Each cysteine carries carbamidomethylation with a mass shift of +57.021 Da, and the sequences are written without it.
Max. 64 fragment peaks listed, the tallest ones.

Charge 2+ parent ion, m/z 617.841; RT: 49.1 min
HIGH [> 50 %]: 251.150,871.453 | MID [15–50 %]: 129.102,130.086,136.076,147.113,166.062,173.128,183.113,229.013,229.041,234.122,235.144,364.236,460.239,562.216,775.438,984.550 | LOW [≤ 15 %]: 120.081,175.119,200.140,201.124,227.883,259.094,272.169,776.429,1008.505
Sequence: IHIPGGLSPESK
Confidence: 90%
Other contenders: -
Modifications: none
Formula: C55H91N15O17
Theoretical neutral mass: 1233.6717 Da
Explained intensity: 63%
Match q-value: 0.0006
From protein: Selenocysteine-specific elongation factor (EEFSEC, P57772)
Order not fixed by the main ion series: I1-H2, P4-S8, P9-S11
Assigned peaks: y1 +K at 147.113, y4 +PES at 460.239, y9 at 871.453, y10 +I at 984.550, b2 +IH at 251.150, b3 +I at 364.236, b8 at 775.438, y1-H2O at 129.102, y1-NH3 at 130.086, internal-LS-CO at 173.128, internal-LS-H2O at 183.113, internal-LS at 201.124

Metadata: Species of origin: Homo sapiens. Sarkosyl-insoluble pellets from frontal cortex of Alzheimer's disease brains were analysed by quantitative proteomics to measure amyloid-beta and tau peptides and their modifications. All runs are from AD brains; there is no control group. Sample conditions: material: frontal cortex; clinical group: Alzheimer's disease. The sample was digested using trypsin. Fragmentation was carried out by HCD, with Orbitrap Eclipse as the instrument.